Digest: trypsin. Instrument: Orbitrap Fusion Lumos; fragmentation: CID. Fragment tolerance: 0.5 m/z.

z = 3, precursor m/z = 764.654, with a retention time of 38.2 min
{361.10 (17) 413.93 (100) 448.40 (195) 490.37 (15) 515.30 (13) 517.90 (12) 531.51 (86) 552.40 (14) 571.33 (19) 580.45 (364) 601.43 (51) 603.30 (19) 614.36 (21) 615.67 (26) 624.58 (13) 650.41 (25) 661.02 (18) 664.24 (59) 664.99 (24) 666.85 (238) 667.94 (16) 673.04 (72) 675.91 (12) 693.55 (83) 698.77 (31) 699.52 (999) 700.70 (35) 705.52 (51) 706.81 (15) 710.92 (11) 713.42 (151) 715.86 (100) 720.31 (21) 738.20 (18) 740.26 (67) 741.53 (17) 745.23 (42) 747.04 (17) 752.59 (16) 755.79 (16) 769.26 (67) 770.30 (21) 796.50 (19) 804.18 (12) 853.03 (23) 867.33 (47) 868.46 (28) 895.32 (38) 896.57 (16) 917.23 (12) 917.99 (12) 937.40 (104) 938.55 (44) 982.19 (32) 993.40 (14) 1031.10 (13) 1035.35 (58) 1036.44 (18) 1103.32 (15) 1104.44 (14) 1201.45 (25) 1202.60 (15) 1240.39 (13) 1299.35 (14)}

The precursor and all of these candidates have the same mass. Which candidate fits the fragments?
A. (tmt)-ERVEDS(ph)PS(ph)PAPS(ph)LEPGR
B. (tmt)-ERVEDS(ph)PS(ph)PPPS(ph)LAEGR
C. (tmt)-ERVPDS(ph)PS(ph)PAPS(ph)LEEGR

Answer: C
Matched ions (b and y): 8 for A, 5 for B and 18 for C.

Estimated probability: 95%
Annotation: 413.93 b5++ | 448.40 b6-H3PO4++ | 580.45 b8-H3PO4++ | 601.43 y11-H3PO4++ | 614.36 b3 | 650.41 y11++ | 664.24 b10-H3PO4++ | 693.55 b4-H2O | 713.42 b10++ | 769.26 y7-H3PO4 | 853.03 b13-H3PO4++ | 867.33 y7 | 868.46 y7 iso1 | 895.32 b6-H3PO4 | 937.40 y9-H3PO4 | 982.19 b15-H3PO4++ | 1035.35 y9 | 1036.44 y9 iso1 | 1201.45 y11-H3PO4